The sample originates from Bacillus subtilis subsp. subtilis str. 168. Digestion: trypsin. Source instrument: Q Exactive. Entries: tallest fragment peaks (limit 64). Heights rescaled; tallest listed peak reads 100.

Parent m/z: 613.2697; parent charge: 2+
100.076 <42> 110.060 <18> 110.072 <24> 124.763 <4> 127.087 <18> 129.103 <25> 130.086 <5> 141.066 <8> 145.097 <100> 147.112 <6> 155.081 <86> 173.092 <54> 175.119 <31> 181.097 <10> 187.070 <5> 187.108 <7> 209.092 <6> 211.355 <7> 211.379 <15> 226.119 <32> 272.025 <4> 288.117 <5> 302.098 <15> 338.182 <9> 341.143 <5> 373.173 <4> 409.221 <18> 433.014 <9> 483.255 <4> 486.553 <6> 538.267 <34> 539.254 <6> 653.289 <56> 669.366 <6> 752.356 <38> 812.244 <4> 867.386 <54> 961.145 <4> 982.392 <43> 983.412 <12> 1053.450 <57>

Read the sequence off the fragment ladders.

Taking the precursor at m/z 613.2697 with its charge of 2+, we get a neutral mass of 1224.525 Da.

From a start of water plus a proton (19.018), the y ions read from the C-terminal end:
y1 175.119: +156.101 = R
y2 338.182: +163.063 = Y
y3 409.221: +71.039 = A
y4 538.267: +129.046 = E
y5 653.289: +115.022 = D
y6 752.356: +99.067 = V
y7 867.386: +115.030 = D
y? 1053.450: +186.064 = a gap consistent with W, or A + D, or E + G
The last y ion falls 172.08 short of MH+, which corresponds to a gap consistent with A + T

So far the sequence reads [gap 172.08][gap 186.064]DVDEAYR, with masses in place of the unread parts.

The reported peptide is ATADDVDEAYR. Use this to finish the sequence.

The gap of 172.08 is AT, calculated 172.085.
The gap of 186.064 is AD, calculated 186.064.
The whole peptide comes to 1224.526 Da, against 1224.525 measured.

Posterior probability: 99%
Marked peaks: y1 (175.12), y2 (338.18), y3 (409.22), y4 (538.27), y5 (653.29), y6 (752.36), y7 (867.39), y9 (1053.45), b2 (173.09), b2-H2O (155.08), b3-H2O (226.12), b4-H2O (341.14), a2 (145.10), internal AD (187.07), internal TAD (288.12), internal ADD (302.10)